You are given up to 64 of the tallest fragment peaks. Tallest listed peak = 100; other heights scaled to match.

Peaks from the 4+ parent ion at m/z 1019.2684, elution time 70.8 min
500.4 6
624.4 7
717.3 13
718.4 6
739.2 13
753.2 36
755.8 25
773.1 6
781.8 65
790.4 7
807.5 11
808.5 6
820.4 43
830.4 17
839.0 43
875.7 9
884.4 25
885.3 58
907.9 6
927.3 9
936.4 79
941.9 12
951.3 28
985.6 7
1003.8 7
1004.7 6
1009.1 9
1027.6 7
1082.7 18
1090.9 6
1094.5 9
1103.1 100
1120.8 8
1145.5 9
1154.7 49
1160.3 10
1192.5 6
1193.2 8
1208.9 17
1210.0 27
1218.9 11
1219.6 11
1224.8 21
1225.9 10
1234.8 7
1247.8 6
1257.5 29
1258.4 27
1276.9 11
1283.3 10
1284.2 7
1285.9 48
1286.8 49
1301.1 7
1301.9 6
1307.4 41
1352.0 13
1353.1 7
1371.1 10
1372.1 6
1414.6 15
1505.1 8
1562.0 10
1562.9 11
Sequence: (tmt)-NRPPLPAGTNSK(ac)GPPDFSSDEEREPTPVLGSGAAAAGR
Match probability: 0.99
Modifications: a TMT 6/10/11-plex tag on the N-terminus and acetylation on K12
Monoisotopic mass: 4073.0405 Da
Cleavages seen: 17 of 37
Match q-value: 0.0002
From protein: Lamina-associated polypeptide 2, isoform alpha (TMPO, P42166)
Position in protein: 49-86
Order taken from the database: N1-R2, P3-L5, P6-N10, F17-S18, R23-E24, P25-V28, G30-R38
Identified fragments: 500.4 b2+ | 624.4 b10++ | 717.3 y9+ | 718.4 y9+ M+1 | 753.2 b12++ | 781.8 b13++ | 790.4 b5-NH3+ | 807.5 b5+ | 808.5 b5+ M+1 | 820.4 y17++ | 830.4 y10+ | 884.4 y18++ | 936.4 b16++ | 941.9 y19++ | 985.6 y20++ | 1160.3 y23++ | 1192.5 y36+++ | 1208.9 y24++ | 1218.9 b21++ | 1219.6 a10+ | 1224.8 y14+ | 1225.9 y14+ M+1 | 1247.8 b10+ | 1257.5 y25++ | 1283.3 b22++ | 1285.9 y26++ | 1371.1 y27++ | 1414.6 y28++ | 1562.0 b13+ | 1562.9 b13+ M+1

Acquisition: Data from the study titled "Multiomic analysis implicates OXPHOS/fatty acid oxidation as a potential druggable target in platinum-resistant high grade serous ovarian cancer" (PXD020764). The sample was prepared from Homo sapiens. Sample conditions: material: cells; health: high grade serous ovarian cancer; extract: acetyl-lysine peptide enrichment (acetylome); multiplexed conditions: cell line pairs (platinum-sensitive and resistant), carboplatin 8 h, 24 h or vehicle, plus bridge channel. Proteolysis: trypsin. Fragmentation was carried out by CID, with Orbitrap Fusion as the instrument. Fragment tolerance: 0.5 m/z.